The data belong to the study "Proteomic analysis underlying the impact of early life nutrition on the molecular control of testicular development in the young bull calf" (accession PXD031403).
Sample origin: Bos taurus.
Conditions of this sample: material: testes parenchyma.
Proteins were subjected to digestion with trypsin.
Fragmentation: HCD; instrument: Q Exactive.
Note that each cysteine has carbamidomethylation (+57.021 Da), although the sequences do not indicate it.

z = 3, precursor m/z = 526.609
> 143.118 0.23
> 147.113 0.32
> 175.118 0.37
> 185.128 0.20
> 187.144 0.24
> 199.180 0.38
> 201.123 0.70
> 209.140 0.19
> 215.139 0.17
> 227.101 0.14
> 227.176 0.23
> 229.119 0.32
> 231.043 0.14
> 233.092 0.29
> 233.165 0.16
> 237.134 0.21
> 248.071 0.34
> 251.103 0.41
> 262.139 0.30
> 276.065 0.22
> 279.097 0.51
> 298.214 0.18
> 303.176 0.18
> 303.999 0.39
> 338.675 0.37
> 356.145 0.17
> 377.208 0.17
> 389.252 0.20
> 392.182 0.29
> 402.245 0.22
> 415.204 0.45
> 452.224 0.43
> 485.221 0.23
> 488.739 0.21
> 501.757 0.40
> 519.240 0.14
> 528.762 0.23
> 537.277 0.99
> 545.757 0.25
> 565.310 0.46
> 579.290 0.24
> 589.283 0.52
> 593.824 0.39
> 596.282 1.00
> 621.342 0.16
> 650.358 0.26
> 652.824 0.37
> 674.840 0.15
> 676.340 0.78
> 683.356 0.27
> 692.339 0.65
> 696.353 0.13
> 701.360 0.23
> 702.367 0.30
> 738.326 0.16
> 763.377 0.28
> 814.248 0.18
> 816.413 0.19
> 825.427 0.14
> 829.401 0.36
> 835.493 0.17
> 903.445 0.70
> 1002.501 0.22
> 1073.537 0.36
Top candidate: YDLIAVSNHYGGLR, probability 0.99
Calculated monoisotopic mass: 1576.7998 Da; Intensity explained: 34%; Bond coverage: 10 of 13; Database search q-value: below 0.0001; Species: Bos taurus; Residues whose order the peaks leave open: Y1-D2, G11-L13
Peak annotations: y10++ at 537.277; y8 at 903.445; b2 at 279.097; y5 at 565.310; y8++ at 452.224; a2 at 251.103; y9++ at 501.757; y11++ at 593.824; y1 at 175.118; y10 at 1073.537; y6 at 702.367; b3 at 392.182; y12++ at 650.358; y10-NH3++ at 528.762; y9 at 1002.501; y4 at 402.245; y7 at 816.413; int. LIA at 298.214